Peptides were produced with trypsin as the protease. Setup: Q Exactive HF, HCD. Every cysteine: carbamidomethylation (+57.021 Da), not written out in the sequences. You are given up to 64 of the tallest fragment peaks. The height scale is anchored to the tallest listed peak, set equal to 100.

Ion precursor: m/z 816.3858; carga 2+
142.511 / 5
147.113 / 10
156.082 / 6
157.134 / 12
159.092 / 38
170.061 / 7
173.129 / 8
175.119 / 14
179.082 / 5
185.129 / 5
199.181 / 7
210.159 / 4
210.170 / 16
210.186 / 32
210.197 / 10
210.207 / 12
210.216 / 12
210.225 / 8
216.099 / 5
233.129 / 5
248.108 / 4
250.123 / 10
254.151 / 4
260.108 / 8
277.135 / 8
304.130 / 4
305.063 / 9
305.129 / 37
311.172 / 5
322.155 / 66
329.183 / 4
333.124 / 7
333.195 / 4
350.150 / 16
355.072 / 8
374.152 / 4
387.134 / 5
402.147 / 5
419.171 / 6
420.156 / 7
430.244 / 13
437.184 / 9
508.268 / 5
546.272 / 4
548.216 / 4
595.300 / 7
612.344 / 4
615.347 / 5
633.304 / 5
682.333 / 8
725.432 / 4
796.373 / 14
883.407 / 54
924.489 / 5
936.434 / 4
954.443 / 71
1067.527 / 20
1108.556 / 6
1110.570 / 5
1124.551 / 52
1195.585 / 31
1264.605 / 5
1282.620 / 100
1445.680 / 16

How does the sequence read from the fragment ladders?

Taking the precursor at m/z 816.3858 with its charge of 2+, we get a neutral mass of 1630.757 Da.

y ladder, starting at 19.018 for water plus a proton, read from the C-terminus:
y1 175.119: +156.101 = R
y3 508.268: +333.149 = a mass that would fit F + W
y4 595.300: +87.032 = S
y5 682.333: +87.033 = S
y6 796.373: +114.040 = N
y7 883.407: +87.034 = S
y8 954.443: +71.036 = A
y9 1067.527: +113.084 = L/I
y10 1124.551: +57.024 = G
y11 1195.585: +71.034 = A
y12 1282.620: +87.035 = S
y13 1445.680: +163.060 = Y
Taking the last y ion from MH+ leaves 186.08 = W

b-ion ladder, read starting at the N-terminus, from a single proton (1.007):
b2 350.150: +349.143 = a mass that would fit W + Y
b3 437.184: +87.034 = S

The steps fix WYSAGLASNSS[gap 333.149]R, where a mass stands for residues that they leave open. Leu and Ile weigh the same, so both are written L.

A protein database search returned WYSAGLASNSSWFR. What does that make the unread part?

333.149 Da is WF, whose residues add up to 333.148.
The peptide's calculated mass is 1630.753 Da.

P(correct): 0.99
Peak assignments: 175.119: y1, 508.268: y3, 595.300: y4, 682.333: y5, 796.373: y6, 883.407: y7, 954.443: y8, 1067.527: y9, 1124.551: y10, 1195.585: y11, 1282.620: y12, 1445.680: y13, 350.150: b2, 437.184: b3, 936.434: y8-18, 1264.605: y12-18, 633.304: y12-17^2, 419.171: b3-18, 322.155: a2, 157.134: internal LA-28, 185.129: internal LA, 216.099: internal SAG, 329.183: internal SAGL, 159.092: W immonium